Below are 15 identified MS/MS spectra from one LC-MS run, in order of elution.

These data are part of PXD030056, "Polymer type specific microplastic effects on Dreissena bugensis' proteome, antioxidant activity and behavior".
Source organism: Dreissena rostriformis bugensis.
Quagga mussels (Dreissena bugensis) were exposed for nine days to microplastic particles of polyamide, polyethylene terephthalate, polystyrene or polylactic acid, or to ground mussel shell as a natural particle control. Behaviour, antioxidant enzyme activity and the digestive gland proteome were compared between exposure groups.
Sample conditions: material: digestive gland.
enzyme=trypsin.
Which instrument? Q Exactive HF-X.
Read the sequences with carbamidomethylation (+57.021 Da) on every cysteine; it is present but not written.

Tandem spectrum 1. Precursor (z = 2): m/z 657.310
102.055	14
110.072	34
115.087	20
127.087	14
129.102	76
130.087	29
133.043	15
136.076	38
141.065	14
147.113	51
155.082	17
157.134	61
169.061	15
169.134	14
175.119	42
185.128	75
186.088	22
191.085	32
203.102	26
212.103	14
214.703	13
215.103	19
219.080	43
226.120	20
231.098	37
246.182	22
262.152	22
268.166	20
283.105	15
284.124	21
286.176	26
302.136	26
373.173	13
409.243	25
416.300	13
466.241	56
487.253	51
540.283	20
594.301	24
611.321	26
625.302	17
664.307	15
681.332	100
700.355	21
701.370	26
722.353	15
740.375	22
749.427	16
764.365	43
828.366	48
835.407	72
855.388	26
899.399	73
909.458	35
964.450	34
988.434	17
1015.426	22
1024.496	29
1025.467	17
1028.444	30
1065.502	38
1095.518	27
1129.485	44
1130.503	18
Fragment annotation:
| m/z | ion |
|---|---|
| 175.12 | y1 +R |
| 262.15 | y2 +S |
| 466.24 | y4 +GF |
| 594.30 | y5 +Q |
| 681.33 | y6 +S |
| 828.37 | y7 +M[+15.9949] |
| 899.40 | y8 +A |
| 1028.44 | y9 +E |
| 1129.49 | y10 +T |
| 185.13 | b2 +LA |
| 286.18 | b3 +T |
| 664.31 | y6-NH3 |
| 764.37 | y7-CH4SO |
| 835.41 | y8-CH4SO |
| 964.45 | y9-CH4SO |
| 1065.50 | y10-CH4SO |
| 268.17 | b3-H2O |
| 157.13 | a2 |
| 284.12 | int(ATE-H2O) |
| 302.14 | int(ATE) |
| 373.17 | int(ATEA) |
| 102.06 | Imm-E |
Peptide matches:
* LATEAM[+15.9949]SQGFSR: 0.99
Explained intensity: 46%
Bond coverage: 9 of 11
From protein: Mitochondrial enolase superfamily member 1 (DPMN_091652, A0A9D4QZB0)
Residues: 206-217
Neutral mass: 1312.605 Da
Residues whose order the peaks leave open: L1-A2, G9-F10

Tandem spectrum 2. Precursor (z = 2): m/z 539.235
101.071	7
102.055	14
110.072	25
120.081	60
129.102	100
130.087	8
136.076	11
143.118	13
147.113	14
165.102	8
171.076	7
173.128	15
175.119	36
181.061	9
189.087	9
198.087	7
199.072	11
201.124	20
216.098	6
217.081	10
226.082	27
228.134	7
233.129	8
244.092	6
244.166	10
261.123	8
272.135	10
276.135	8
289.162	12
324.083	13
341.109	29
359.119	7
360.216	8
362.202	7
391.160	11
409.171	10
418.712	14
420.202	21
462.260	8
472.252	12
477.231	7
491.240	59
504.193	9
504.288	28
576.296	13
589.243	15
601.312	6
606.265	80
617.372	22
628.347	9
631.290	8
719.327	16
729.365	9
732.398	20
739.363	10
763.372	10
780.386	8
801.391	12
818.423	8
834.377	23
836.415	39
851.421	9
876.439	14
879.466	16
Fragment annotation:
| m/z | ion |
|---|---|
| 175.12 | y1 +R |
| 289.16 | y2 +N |
| 420.20 | y3 +M |
| 491.24 | y4 +A |
| 606.27 | y5 +D |
| 834.38 | y7 +DL |
| 244.09 | b2 +EN |
| 359.12 | b3 +D |
| 272.14 | y2-NH3 |
| 589.24 | y5-NH3 |
| 226.08 | b2-H2O |
| 341.11 | b3-H2O |
| 102.06 | a1 |
| 216.10 | a2 |
Peptide matches:
* ENDLDAMNR: 0.99
Explained intensity: 32%
Bond coverage: 7 of 8
From protein: Hcy-binding domain-containing protein (DPMN_160246, A0A9D4INK9)
Residues: 83-91
Neutral mass: 1076.455 Da
Residues whose order the peaks leave open: E1-N2
Probable co-eluting peptide: KIPYVDSAGK, charge 2, m/z 539.30; its peaks: y1 147.11, y4 362.20, y5 477.23, y6 576.30, y7 739.36, y8 836.42

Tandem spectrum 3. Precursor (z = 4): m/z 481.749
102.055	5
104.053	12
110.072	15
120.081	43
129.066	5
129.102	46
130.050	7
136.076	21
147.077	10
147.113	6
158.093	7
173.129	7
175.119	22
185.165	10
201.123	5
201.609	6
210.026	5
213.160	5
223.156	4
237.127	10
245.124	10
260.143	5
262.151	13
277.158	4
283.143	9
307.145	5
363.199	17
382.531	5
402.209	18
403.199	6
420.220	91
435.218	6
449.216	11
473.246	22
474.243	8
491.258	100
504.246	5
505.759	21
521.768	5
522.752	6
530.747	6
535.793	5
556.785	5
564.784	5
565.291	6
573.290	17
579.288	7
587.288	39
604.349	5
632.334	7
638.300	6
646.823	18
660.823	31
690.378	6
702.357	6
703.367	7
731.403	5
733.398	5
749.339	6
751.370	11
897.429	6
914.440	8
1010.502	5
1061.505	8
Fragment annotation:
| m/z | ion |
|---|---|
| 175.12 | y1 +R |
| 262.15 | y2 +S |
| 363.20 | y3 +T |
| 420.22 | y4 +G |
| 491.26 | y5 +A |
| 260.14 | b2 +MK |
| 897.43 | b7 |
| 449.22 | b7++ |
| 1010.50 | b8 +I |
| 505.76 | b8++ |
| 587.29 | b9++ +Y |
| 660.82 | b10++ +F |
| 158.09 | y1-NH3 |
| 245.12 | y2-NH3 |
| 402.21 | y4-H2O |
| 201.61 | y4-H2O++ |
| 473.25 | y5-H2O |
| 237.13 | y5-H2O++ |
| 733.40 | y7-H2O |
| 702.36 | y12-H2O++ |
| 129.07 | int(AG) |
| 102.06 | Imm-E |
| 104.05 | Imm-M |
| 110.07 | Imm-H |
| 120.08 | Imm-F |
| 136.08 | Imm-Y |
Peptide matches:
* MKDKQEHIYFIAGTSR: 0.98
Explained intensity: 64%
Bond coverage: 10 of 15
From protein: Histidine kinase/HSP90-like ATPase domain-containing protein (DPMN_005153, A0A9D4MS56)
Residues: 531-546
Neutral mass: 1922.967 Da
Residues whose order the peaks leave open: M1-K2, D3-H7

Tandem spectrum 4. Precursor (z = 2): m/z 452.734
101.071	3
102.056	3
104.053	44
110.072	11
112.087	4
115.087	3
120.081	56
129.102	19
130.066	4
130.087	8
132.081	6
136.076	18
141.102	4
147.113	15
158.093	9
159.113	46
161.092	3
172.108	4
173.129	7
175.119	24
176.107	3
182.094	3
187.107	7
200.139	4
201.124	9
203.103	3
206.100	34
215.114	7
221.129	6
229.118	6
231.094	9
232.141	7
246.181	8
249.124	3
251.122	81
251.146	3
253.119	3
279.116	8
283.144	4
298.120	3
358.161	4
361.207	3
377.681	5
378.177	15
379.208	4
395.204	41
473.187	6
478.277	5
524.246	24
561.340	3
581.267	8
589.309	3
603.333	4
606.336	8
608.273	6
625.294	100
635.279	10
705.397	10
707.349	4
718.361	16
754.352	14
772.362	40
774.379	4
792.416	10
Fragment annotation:
| m/z | ion |
|---|---|
| 147.11 | y1 +K |
| 246.18 | y2 +V |
| 361.21 | y3 +D |
| 603.33 | y5 +LE |
| 718.36 | y6 +D |
| 187.11 | b2 +SV |
| 129.10 | y1-H2O |
| 130.09 | y1-NH3 |
| 159.11 | a2 |
| 102.06 | Imm-E |
Peptide matches:
* SVDLEDVK: 0.90
Explained intensity: 15%
Bond coverage: 5 of 7
From protein: MHD domain-containing protein (DPMN_105054, A0A9D4K228)
Residues: 229-236
Neutral mass: 903.453 Da
Residues whose order the peaks leave open: S1-V2, L4-E5

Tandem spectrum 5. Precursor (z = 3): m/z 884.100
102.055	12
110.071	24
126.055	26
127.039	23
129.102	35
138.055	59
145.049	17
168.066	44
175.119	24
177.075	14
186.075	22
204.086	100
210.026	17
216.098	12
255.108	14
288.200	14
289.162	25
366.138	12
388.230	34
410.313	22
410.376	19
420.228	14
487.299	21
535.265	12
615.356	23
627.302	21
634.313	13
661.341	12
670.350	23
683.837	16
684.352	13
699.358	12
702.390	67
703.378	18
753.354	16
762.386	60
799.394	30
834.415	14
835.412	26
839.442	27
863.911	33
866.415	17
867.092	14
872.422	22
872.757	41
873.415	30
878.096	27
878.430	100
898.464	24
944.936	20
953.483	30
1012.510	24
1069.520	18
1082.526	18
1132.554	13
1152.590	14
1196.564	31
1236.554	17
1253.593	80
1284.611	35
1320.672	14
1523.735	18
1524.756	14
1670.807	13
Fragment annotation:
| m/z | ion |
|---|---|
| 175.12 | y1 +R |
| 289.16 | y2 +N |
| 388.23 | y3 +V |
| 487.30 | y4 +V |
| 615.36 | y5 +Q |
| 702.39 | y6 +S |
| 839.44 | y7 +H |
| 420.23 | y7++ |
| 953.48 | y8 +N |
| 1082.53 | y9 +E |
| 1196.56 | y10 +N |
| 1253.59 | y11 +G |
| 627.30 | y11++ |
| 683.84 | y12++ +I |
| 670.35 | b6 |
| 799.39 | b7 +E |
| 898.46 | b8 +V |
| 1012.51 | b9 +N |
| 1069.52 | b10 +G |
| 535.27 | b10++ |
| 1284.61 | b12 +TN |
| 699.36 | b13++ +I |
| 1236.55 | y11-NH3 |
| 102.06 | a1 |
| 878.10 | precursor-H2O+++ |
| 878.43 | precursor-NH3+++ |
| 216.10 | int(TN) |
| 110.07 | Imm-H |
Peptide matches:
* EGDRIVEVNGTNIGNENHSQVVNR: 0.99
Explained intensity: 48%
Bond coverage: 17 of 23
From protein: PDZ domain-containing protein (DPMN_010109, A0A9D4S0R2)
Residues: 53-76
Neutral mass: 2649.278 Da
Residues whose order the peaks leave open: E1-V6, T11-N12

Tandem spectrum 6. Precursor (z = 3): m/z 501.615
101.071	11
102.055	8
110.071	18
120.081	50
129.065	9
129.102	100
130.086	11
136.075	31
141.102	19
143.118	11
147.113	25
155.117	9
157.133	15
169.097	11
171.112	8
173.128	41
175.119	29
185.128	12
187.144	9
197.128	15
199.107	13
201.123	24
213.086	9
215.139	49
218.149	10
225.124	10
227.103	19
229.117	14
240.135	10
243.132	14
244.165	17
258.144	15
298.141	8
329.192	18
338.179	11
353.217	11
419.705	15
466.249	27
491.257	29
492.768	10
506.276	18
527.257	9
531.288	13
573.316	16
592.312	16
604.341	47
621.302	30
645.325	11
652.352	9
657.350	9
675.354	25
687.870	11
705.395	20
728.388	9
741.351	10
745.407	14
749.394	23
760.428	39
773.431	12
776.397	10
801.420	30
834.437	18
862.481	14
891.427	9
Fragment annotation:
| m/z | ion |
|---|---|
| 175.12 | y1 +R |
| 506.28 | y4 +MTV |
| 621.30 | y5 +D |
| 749.39 | y6 +K |
| 862.48 | y7 +I |
| 531.29 | y9++ +AQ |
| 652.35 | y11++ +LE |
| 687.87 | y12++ +A |
| 101.07 | Imm-Q |
| 102.06 | Imm-E |
Peptide matches:
* KALEAQIKDMTVR: 0.90
Explained intensity: 14%
Bond coverage: 8 of 12
Neutral mass: 1501.823 Da
Residues whose order the peaks leave open: L3-E4, A5-Q6, M10-V12
Probable co-eluting peptide: APEIMLNSK, charge 2, m/z 501.77; its peaks: y1 147.11, b2 169.10, b3 298.14, y5 592.31, y6 705.40, y7 834.44

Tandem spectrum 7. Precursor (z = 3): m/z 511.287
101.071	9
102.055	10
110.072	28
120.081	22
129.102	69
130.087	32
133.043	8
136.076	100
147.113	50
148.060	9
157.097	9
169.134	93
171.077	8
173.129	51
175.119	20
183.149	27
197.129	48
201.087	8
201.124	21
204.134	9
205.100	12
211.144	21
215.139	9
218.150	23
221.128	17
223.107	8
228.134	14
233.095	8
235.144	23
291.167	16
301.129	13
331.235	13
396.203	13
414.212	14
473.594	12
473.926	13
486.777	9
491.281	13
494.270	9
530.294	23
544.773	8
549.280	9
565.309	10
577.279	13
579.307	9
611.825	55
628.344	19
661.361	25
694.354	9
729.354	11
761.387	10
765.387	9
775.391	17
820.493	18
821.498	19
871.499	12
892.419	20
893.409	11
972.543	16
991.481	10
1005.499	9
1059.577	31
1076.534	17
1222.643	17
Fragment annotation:
| m/z | ion |
|---|---|
| 147.11 | y1 +K |
| 218.15 | y2 +A |
| 331.24 | y3 +I |
| 871.50 | y8 |
| 972.54 | y9 +T |
| 486.78 | y9++ |
| 1059.58 | y10 +S |
| 530.29 | y10++ |
| 1222.64 | y11 +Y |
| 611.83 | y11++ |
| 473.59 | y13+++ +PV |
| 211.14 | b2 +LP |
| 661.36 | b6 |
| 129.10 | y1-H2O |
| 130.09 | y1-NH3 |
| 201.12 | y2-NH3 |
| 183.15 | a2 |
| 136.08 | Imm-Y |
| 473.93 | y13+++ M+1 |
Peptide matches:
* LPVYSTTARPDIAK: 0.99
Explained intensity: 44%
Bond coverage: 9 of 13
From protein: Mandelate racemase/muconate lactonizing enzyme C-terminal domain-containing protein (DPMN_032299, A0A9D4M4F7)
Residues: 166-179
Neutral mass: 1530.839 Da
Residues whose order the peaks leave open: T7-D11

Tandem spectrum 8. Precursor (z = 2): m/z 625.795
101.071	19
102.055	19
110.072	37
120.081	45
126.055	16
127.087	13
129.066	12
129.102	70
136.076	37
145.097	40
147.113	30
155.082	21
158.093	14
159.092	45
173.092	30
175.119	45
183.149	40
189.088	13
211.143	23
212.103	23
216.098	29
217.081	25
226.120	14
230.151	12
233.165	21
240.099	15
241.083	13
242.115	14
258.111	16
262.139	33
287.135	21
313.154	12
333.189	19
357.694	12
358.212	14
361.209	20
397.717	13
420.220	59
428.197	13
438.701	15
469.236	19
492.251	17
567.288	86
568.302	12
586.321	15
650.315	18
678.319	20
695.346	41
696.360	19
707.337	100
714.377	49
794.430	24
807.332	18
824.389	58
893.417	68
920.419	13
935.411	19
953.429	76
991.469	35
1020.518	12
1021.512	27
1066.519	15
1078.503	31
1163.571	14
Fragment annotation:
| m/z | ion |
|---|---|
| 147.11 | y1 +K |
| 262.14 | y2 +D |
| 361.21 | y3 +V |
| 492.25 | y4 +M |
| 650.32 | y6 +GT |
| 707.34 | y7 +G |
| 893.42 | y8 +W |
| 1078.50 | y11 +GGA |
| 173.09 | b2 +AT |
| 287.14 | b4 +GG |
| 129.10 | y1-H2O |
| 438.70 | y8-NH3++ |
| 155.08 | b2-H2O |
| 212.10 | b3-H2O |
| 145.10 | a2 |
| 216.10 | int(TGG) |
| 159.09 | Imm-W |
Peptide matches:
* ATGGAWGGTMVDK: 0.99
Explained intensity: 34%
Bond coverage: 9 of 12
Neutral mass: 1249.575 Da
Residues whose order the peaks leave open: A1-T2, G8-T9

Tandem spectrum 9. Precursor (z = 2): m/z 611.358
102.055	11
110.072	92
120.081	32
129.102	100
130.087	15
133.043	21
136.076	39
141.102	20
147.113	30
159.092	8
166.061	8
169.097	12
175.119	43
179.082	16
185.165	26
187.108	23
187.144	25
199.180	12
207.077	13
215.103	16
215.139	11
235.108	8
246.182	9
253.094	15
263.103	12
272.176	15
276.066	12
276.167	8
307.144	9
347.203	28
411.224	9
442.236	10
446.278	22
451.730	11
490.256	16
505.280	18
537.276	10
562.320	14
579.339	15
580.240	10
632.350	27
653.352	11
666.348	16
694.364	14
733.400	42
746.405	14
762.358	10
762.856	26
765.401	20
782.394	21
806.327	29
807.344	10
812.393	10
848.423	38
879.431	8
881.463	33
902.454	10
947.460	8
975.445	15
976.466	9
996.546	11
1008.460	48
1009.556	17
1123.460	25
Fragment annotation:
| m/z | ion |
|---|---|
| 147.11 | y1 +K |
| 411.22 | y3 +TY |
| 653.35 | y5 +LE |
| 782.39 | y6 +E |
| 881.46 | y7 +V |
| 1009.56 | y8 +K |
| 505.28 | y8++ |
| 129.10 | y1-H2O |
| 130.09 | y1-NH3 |
| 185.17 | a2 |
| 102.06 | Imm-E |
| 136.08 | Imm-Y |
Peptide matches:
* VLKVELETYK: 0.99
Explained intensity: 25%
Bond coverage: 6 of 9
From protein: Coiled-coil domain-containing protein 6 (DPMN_030891, A0A9D4M189)
Residues: 45-54
Neutral mass: 1220.701 Da
Residues whose order the peaks leave open: V1-L2, L6-E7, T8-Y9

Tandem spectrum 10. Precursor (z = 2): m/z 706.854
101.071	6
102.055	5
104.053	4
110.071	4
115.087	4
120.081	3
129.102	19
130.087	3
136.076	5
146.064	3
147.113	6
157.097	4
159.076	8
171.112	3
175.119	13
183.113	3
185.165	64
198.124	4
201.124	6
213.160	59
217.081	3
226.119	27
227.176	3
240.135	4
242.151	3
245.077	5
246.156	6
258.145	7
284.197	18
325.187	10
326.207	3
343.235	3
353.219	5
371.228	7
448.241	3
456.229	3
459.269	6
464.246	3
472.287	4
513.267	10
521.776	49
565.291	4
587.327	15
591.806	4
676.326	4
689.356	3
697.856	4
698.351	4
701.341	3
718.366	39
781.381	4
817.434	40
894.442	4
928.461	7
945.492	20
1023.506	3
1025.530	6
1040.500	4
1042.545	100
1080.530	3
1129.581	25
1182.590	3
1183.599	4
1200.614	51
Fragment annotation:
| m/z | ion |
|---|---|
| 147.11 | y1 +K |
| 448.24 | y4 +TAE |
| 781.38 | y7 +AFD |
| 894.44 | y8 +L |
| 1023.51 | y9 +E |
| 129.10 | y1-H2O |
| 130.09 | y1-NH3 |
| 258.15 | y2-H2O |
| 226.12 | b2-NH3 |
| 697.86 | precursor-H2O++ |
| 698.35 | precursor-NH3++ |
| 102.06 | Imm-E |
| 120.08 | Imm-F |
Peptide matches:
* KNFELAFDTAEK: 0.90
Explained intensity: 12%
Bond coverage: 5 of 11
From protein: Calponin-homology (CH) domain-containing protein (DPMN_015636, A0A9D4N851)
Residues: 289-300
Neutral mass: 1411.693 Da
Residues whose order the peaks leave open: K1-F3, A6-D8, T9-E11

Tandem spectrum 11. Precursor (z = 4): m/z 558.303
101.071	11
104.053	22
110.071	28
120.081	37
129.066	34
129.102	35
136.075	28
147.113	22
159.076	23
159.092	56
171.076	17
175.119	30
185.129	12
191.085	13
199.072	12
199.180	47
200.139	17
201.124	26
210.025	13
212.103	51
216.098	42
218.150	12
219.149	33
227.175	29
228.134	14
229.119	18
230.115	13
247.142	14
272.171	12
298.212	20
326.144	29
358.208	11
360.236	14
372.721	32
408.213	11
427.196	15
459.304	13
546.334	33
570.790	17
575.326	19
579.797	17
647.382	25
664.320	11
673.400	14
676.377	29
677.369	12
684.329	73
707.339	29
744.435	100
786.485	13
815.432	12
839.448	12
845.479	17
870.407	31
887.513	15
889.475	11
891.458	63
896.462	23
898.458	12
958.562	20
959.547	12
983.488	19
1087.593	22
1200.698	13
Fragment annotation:
| m/z | ion |
|---|---|
| 175.12 | y1 +R |
| 360.24 | y3 +GK |
| 459.30 | y4 +V |
| 546.33 | y5 +S |
| 647.38 | y6 +T |
| 744.44 | y7 +P |
| 372.72 | y7++ |
| 958.56 | y9 +TI |
| 1087.59 | y10 +E |
| 1200.70 | y11 +L |
| 845.48 | y16++ |
| 216.10 | b2 +TN |
| 427.20 | b4 +PN |
| 199.07 | b2-NH3 |
| 326.14 | int(NPN) |
| 110.07 | Imm-H |
Peptide matches:
* TNPNNPALAHLETIPTSVGKR: 0.99
Explained intensity: 29%
Bond coverage: 12 of 20
From protein: Delta(14)-sterol reductase (DPMN_089177, A0A9D4QYK9)
Residues: 424-444
Neutral mass: 2229.183 Da
Residues whose order the peaks leave open: T1-N2, P3-N4, P6-H10, T13-I14, G19-K20

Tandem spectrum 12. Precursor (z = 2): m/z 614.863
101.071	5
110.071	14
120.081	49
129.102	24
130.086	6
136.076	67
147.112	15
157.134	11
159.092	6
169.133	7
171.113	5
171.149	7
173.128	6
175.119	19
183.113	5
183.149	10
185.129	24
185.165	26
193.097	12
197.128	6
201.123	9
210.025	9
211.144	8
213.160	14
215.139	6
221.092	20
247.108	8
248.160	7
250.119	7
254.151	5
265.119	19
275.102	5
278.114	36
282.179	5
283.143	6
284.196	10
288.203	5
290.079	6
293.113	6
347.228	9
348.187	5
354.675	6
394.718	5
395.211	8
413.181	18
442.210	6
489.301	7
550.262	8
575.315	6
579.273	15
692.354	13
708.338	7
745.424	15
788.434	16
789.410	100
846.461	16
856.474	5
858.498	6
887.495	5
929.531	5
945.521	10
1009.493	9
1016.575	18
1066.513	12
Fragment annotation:
| m/z | ion |
|---|---|
| 147.11 | y1 +K |
| 348.19 | y3 +SN |
| 575.32 | y5 +NL |
| 745.42 | y7 +GL |
| 858.50 | y8 +L |
| 929.53 | y9 +A |
| 1016.58 | y10 +S |
| 213.16 | b2 +VL |
| 129.10 | y1-H2O |
| 130.09 | y1-NH3 |
| 282.18 | b3-H2O |
| 185.17 | a2 |
Peptide matches:
* VLSALGLNLSNK: 0.90
Explained intensity: 17%
Bond coverage: 7 of 11
From protein: Exocyst complex component 7 (DPMN_032429, A0A9D4RK87)
Residues: 507-518
Neutral mass: 1227.711 Da
Residues whose order the peaks leave open: V1-L2, G6-L7, N8-L9, S10-N11

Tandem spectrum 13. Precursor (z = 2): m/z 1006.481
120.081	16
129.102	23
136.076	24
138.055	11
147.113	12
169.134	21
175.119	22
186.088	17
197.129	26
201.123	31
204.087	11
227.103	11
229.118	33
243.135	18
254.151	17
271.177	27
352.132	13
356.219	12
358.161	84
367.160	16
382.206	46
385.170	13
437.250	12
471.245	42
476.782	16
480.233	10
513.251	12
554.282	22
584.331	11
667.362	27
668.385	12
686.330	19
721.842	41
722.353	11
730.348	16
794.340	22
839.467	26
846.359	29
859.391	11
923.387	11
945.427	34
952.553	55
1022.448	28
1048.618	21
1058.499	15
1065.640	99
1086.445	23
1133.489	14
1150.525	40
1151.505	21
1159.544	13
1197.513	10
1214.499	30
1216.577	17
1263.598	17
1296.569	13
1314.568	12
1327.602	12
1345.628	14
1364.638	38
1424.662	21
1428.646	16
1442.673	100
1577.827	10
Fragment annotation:
| m/z | ion |
|---|---|
| 175.12 | y1 +R |
| 480.23 | y4 +ASM[+15.9949] |
| 794.34 | y7 +GQE |
| 923.39 | y8 +E |
| 1086.45 | y9 +Y |
| 1214.50 | y10 +Q |
| 1327.60 | y11 +I |
| 1428.65 | y12 +T |
| 229.12 | b2 +DI |
| 358.16 | b3 +E |
| 471.25 | b4 +L |
| 584.33 | b5 +L |
| 730.35 | y7-CH4SO |
| 859.39 | y8-CH4SO |
| 1022.45 | y9-CH4SO |
| 1263.60 | y11-CH4SO |
| 1364.64 | y12-CH4SO |
| 667.36 | b6-H2O |
| 201.12 | a2 |
| 356.22 | int(IEL) |
| 136.08 | Imm-Y |
Peptide matches:
* DIELLTIQYEGQEASM[+15.9949]R: 0.99
Explained intensity: 34%
Bond coverage: 11 of 16
From protein: Paramyosin (DPMN_112278, A0A9D4QQI0)
Residues: 99-115
Neutral mass: 2010.947 Da
Residues whose order the peaks leave open: D1-I2, G11-E13, A14-M16
Probable co-eluting peptide: KANLQIGNILPVGQMPEGTIVCCLEHK, charge 3, m/z 1007.19; its peaks: y1 147.11, y5 686.33, y6 846.36, y7 945.43, b9 952.55, b10 1065.64, y10 1216.58, y11 1345.63, y12 1442.67

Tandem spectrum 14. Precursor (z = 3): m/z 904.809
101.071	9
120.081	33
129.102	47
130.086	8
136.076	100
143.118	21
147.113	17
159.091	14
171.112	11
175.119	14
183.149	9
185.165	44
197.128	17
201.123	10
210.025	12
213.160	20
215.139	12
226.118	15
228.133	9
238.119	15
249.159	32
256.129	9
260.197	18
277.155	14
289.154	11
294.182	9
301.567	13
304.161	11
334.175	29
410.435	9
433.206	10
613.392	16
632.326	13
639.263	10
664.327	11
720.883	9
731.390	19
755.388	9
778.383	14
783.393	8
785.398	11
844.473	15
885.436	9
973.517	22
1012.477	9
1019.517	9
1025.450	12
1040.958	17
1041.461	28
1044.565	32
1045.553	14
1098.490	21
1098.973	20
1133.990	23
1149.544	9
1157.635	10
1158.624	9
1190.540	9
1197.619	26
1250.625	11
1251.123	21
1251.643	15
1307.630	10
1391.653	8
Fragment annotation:
| m/z | ion |
|---|---|
| 147.11 | y1 +K |
| 260.20 | y2 +I |
| 632.33 | y5 +ENE |
| 731.39 | y6 +V |
| 844.47 | y7 +I |
| 973.52 | y8 +E |
| 1044.57 | y9 +A |
| 1157.64 | y10 +L |
| 1250.63 | y23++ |
| 213.16 | b2 +VL |
| 664.33 | b13++ |
| 720.88 | b14++ +L |
| 778.38 | b15++ +D |
| 129.10 | y1-H2O |
| 130.09 | y1-NH3 |
| 1045.55 | y19-H2O++ |
| 185.17 | a2 |
| 120.08 | Imm-F |
| 1251.12 | y23++ M+1 |
Peptide matches:
* VLGSTFAHAADKELDLAEIVENEIK: 0.90
Explained intensity: 35%
Bond coverage: 11 of 24
From protein: Dynein heavy chain, cytoplasmic (DPMN_093307, A0A9D4R1R3)
Residues: 4232-4256
Neutral mass: 2711.405 Da
Residues whose order the peaks leave open: V1-L2, G3-E13, E21-E23

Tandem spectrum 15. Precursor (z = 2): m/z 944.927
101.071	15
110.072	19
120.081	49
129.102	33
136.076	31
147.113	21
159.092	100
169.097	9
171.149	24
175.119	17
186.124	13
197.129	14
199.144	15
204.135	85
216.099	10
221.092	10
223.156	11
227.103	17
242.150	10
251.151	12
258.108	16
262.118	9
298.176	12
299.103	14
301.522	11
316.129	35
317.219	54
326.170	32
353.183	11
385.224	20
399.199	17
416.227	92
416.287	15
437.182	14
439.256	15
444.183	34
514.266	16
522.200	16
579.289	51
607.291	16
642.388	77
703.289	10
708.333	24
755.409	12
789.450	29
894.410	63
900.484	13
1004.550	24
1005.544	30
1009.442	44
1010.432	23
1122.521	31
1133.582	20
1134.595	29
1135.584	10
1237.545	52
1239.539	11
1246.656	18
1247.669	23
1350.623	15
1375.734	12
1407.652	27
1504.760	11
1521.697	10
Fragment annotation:
| m/z | ion |
|---|---|
| 175.12 | y1 +R |
| 416.23 | y4 +PGS |
| 579.29 | y5 +Y |
| 708.33 | y6 +E |
| 894.41 | y7 +W |
| 1009.44 | y8 +D |
| 1122.52 | y9 +L |
| 1237.55 | y10 +D |
| 1350.62 | y11 +L |
| 1407.65 | y12 +G |
| 1521.70 | y13 +N |
| 221.09 | b2 +YG |
| 399.20 | y4-NH3 |
| 522.20 | b5-NH3 |
| 120.08 | Imm-F |
| 136.08 | Imm-Y |
| 159.09 | Imm-W |
Peptide matches:
* YGFNGLDLDWEYPGSR: 0.95
Explained intensity: 40%
Bond coverage: 12 of 15
Neutral mass: 1887.839 Da
Residues whose order the peaks leave open: Y1-G2, P13-S15